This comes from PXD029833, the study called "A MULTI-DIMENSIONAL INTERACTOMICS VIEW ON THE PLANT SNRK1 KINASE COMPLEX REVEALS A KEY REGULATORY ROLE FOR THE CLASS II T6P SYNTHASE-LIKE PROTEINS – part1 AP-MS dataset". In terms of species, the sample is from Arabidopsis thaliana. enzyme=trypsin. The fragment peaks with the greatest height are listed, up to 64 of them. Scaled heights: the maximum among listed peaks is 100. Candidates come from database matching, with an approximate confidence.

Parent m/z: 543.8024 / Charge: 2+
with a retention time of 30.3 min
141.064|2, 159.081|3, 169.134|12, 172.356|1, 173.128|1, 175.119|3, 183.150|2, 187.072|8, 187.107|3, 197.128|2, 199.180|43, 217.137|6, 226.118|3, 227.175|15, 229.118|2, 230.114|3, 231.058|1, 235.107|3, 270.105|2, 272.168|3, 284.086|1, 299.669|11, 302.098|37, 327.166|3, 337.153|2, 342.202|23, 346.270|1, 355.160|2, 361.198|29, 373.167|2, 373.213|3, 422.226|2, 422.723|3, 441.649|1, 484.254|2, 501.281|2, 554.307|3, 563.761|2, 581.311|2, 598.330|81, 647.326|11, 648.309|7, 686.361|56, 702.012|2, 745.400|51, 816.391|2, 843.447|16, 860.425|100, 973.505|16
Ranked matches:
- LLDFPQTPR	99%
PTMs: none | Precursor mass error: +3.0 ppm | Bonds covered: 7 of 8 | Precursor neutral mass: 1085.590 Da | Peptide ends: one end was not made by the enzyme
Labelled peaks:
175.119: y1
199.180: a2
226.118: int(PQ)
227.175: b2
229.118: int(LD)
230.114: int(QT)
272.168: y2
299.669: y5++
327.166: int(PQT)
342.202: b3
484.254: y4-NH3
501.281: y4
598.330: y5
745.400: y6
860.425: y7
973.505: y8